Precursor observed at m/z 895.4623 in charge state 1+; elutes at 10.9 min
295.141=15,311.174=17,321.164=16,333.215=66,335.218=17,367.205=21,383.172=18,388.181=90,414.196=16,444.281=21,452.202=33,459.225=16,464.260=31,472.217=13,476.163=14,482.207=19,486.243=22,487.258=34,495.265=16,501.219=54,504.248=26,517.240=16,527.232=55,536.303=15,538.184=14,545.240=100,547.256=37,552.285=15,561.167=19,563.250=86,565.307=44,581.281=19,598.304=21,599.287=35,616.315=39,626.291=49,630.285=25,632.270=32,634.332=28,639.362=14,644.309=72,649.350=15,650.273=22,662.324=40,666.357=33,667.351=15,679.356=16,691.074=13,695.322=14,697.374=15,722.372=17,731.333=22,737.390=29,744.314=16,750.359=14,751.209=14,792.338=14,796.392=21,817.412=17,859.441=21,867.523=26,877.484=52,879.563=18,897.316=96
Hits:
1. GTATTMVSK: almost certain, 99%
Share of listed intensity explained: 31%
Bond coverage: 6 of 8
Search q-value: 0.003
Protein match: Bone morphogenetic protein receptor type-2 (BMPR2, Q13873)
Location: 1023-1031
Peak labels:
- b6-H2O, 545.240
- b6, 563.250
- b7-H2O, 644.309
- y3, 333.215
- y5, 565.307
- b7, 662.324
- y6, 666.357
- y4, 464.260
- y7, 737.390
- a7, 634.332
- b8-H2O, 731.333
- b5-H2O, 414.196
- y6+i, 667.351

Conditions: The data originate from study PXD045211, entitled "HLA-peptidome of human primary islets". The sample material stems from Homo sapiens. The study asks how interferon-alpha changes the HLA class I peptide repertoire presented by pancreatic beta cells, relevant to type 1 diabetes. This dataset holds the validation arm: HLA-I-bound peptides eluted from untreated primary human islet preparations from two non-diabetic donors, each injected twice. Sample details: material: pancreatic islets; clinical group: non-diabetic donor; treatment: none (untreated); extract: HLA class I-bound peptides (W6/32 immunoprecipitation). The peptides under study were measured in the absence of a protease digestion step. MS instrument: timsTOF SCP.